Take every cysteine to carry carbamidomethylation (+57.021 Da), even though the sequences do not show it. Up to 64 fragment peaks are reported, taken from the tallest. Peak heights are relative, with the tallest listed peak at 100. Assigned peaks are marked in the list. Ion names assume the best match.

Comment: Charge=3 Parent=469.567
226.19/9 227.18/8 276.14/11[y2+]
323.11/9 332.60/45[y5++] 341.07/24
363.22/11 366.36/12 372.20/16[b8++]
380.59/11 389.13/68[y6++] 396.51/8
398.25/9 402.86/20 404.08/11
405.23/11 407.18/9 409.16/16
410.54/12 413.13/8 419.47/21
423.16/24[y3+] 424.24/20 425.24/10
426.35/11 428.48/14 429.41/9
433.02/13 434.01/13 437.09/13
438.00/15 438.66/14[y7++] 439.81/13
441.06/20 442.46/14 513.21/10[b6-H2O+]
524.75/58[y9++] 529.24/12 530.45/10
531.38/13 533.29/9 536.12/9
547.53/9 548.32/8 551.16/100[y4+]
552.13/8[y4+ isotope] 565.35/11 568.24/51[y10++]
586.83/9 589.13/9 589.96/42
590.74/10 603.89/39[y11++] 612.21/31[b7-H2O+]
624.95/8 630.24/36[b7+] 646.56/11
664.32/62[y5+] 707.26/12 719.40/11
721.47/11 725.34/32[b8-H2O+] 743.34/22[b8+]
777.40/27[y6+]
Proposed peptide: EAASN(+0.98)GVLIQM(+15.99)EK (0.98)
PTMs: deamidation on N5 and oxidation on M11 | Elemental formula: C58H99N15O23S | Monoisotopic mass: 1405.6759 Da | Matched intensity: 53% | Cleavages seen: 9 of 12 | Order taken from the database: E1-A2, N5-G6, E12-K13

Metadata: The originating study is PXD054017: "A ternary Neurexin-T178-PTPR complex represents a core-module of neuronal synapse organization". Organisms in this study: Mus musculus and Rattus norvegicus. Conditions of this sample: material: brain membrane fraction; treatment: affinity purification with anti-NRX1-3; method: Orbitrap Elite, CID top10. The digest was prepared with trypsin. MS/MS fragmentation: CID. The fragment scans are low resolution (about ±0.5 m/z).